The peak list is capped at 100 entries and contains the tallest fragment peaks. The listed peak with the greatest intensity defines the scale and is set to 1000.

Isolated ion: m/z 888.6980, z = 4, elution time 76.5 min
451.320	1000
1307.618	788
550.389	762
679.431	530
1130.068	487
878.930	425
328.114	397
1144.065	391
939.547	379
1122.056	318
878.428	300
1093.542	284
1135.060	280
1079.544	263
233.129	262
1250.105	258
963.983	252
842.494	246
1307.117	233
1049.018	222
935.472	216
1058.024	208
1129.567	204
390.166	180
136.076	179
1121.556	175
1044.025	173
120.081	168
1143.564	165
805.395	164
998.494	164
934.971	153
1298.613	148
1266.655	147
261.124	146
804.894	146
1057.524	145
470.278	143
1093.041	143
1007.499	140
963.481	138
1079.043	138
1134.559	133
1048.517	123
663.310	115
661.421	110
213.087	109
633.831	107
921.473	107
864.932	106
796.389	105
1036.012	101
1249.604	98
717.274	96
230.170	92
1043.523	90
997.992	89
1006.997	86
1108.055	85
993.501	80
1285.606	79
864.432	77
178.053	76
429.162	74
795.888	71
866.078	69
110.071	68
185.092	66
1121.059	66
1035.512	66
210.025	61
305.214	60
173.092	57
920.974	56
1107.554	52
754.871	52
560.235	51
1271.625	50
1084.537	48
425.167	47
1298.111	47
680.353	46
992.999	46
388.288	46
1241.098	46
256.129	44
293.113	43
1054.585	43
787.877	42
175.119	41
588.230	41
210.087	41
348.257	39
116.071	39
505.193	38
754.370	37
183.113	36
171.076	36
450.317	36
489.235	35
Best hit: YLDRDLNRSC[Carbamidomethyl]TLTFLGSTATPDDPYEVK[TMTpro] 99%
Modified residues: carbamidomethylation on C10 and a TMTpro tag on K28 | Molecular formula: C149[13C]7H244N38[15N]2O52S | Monoisotopic mass: 3550.7575 Da | Explained intensity: 71% | Backbone bonds with an ion: 16 of 27 | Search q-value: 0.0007 | Species: Mus musculus | Observed mass: 3550.763 Da | Order not fixed by the main ion series: Y1-D5, L6-L12, P21-D22
Assignments: 451.320 -> y1, 550.389 -> y2, 679.431 -> y3, 842.494 -> y4, 939.547 -> y5, 470.278 -> y5^2+, 1266.655 -> y8, 633.831 -> y8^2+, 663.310 -> b5, 754.370 -> b12^2+, 804.894 -> b13^2+, 878.428 -> b14^2+, 934.971 -> b15^2+, 963.481 -> b16^2+, 1006.997 -> b17^2+, 1057.524 -> b18^2+, 1093.041 -> b19^2+, 1143.564 -> b20^2+, 1249.604 -> b22^2+, 1307.117 -> b23^2+, 661.421 -> y3-H2O, 805.395 -> y12-NH3^2+, 963.983 -> y15-NH3^2+, 795.888 -> b13-H2O^2+, 796.389 -> b13-NH3^2+, 997.992 -> b17-H2O^2+, 1048.517 -> b18-H2O^2+, 1049.018 -> b18-NH3^2+, 1134.559 -> b20-H2O^2+, 1135.060 -> b20-NH3^2+, 1241.098 -> b22-NH3^2+, 1298.111 -> b23-H2O^2+, 1298.613 -> b23-NH3^2+, 173.092 -> int TA, 185.092 -> int PD-CO, 213.087 -> int PD, 233.129 -> int PY-CO, 261.124 -> int PY, 293.113 -> int YE, 328.114 -> int PDD, 390.166 -> int PYE, 425.167 -> int PDDP, 429.162 -> int TPDD, 489.235 -> int PYEV, 505.193 -> int DPYE, 588.230 -> int PDDPY, 717.274 -> int PDDPYE, 120.081 -> imm(F), 136.076 -> imm(Y), 305.214 -> tag ion, 754.871 -> b12^2+ isotope, 878.930 -> b14^2+ isotope, 935.472 -> b15^2+ isotope, 998.494 -> b17-H2O^2+ isotope, 1007.499 -> b17^2+ isotope, 1058.024 -> b18^2+ isotope, 1093.542 -> b19^2+ isotope, 1144.065 -> b20^2+ isotope, 1250.105 -> b22^2+ isotope

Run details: Species listed for the study: Acyrthosiphon pisum and Mus musculus. The sample: material: tissue membrane protein fraction (pooled TMT mix of six tissues); tmt channels: kidney, heart, brain, liver, brown adipose tissue, white adipose tissue (2 replicates each), tissue mixture; extract: SDC-ACE enriched de-palmitoylated peptides; method: TMTpro labelling, high pH RP fractionation, Orbitrap Exploris 480, HCD; fraction: high pH fraction 04. The protein sample was treated with trypsin for digestion. MS/MS fragmentation: HCD.